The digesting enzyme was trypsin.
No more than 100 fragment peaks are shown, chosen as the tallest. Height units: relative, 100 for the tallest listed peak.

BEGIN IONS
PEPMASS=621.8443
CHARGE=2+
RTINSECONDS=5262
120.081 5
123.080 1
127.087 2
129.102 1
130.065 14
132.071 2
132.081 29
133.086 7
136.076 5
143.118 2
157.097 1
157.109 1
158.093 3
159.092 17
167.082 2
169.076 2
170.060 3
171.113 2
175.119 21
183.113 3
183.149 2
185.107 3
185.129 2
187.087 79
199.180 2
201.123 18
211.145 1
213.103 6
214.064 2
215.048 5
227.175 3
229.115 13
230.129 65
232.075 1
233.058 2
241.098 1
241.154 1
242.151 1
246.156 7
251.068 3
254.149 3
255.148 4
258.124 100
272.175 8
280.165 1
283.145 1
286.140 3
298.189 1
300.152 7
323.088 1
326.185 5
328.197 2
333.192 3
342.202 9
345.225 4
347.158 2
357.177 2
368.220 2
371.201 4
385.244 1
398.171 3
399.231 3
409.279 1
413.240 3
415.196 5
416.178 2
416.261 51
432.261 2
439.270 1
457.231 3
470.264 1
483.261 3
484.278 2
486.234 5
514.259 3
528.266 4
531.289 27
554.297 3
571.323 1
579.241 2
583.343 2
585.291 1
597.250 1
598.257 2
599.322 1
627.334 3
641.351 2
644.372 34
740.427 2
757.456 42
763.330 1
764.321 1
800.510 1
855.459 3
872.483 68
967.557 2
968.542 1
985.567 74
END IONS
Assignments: y1 = 175.119 | y2 = 246.156 | y3 = 345.225 | y4 = 416.261 | y5 = 531.289 | y6 = 644.372 | y7 = 757.456 | y8 = 872.483 | y9 = 985.567 | b2 = 258.124 | b4 = 486.234 | b5 = 599.322 | y1-H2O = 157.109 | y1-NH3 = 158.093 | y3-NH3 = 328.197 | y4-NH3 = 399.231 | y5-NH3 = 514.259 | y7-NH3 = 740.427 | y8-NH3 = 855.459 | y9-H2O = 967.557 | y9-NH3 = 968.542 | y9-H2O²⁺ = 484.278 | a2 = 230.129 | a5 = 571.323 | internal AV-CO = 143.118 | internal AV = 171.113 | internal LL-CO = 199.180 | internal LL = 227.175 | internal AVA = 242.151 | internal DAV = 286.140 | internal LDA = 300.152 | internal LDL = 342.202 | internal DAVA = 357.177 | internal LLDA = 413.240 | internal WLD = 415.196 | internal DLLD = 457.231 | imm W = 159.092
First choice: AWLDLLDAVAR (high, 99%)
PTMs: none; Mass error: -2.2 ppm; Share of listed intensity explained: 67%; Bonds covered: 9 of 10; Protein: Glutathione synthetase (PTSG_00178, F2TVR1); Species: Salpingoeca rosetta; Measured neutral mass: 1241.674 Da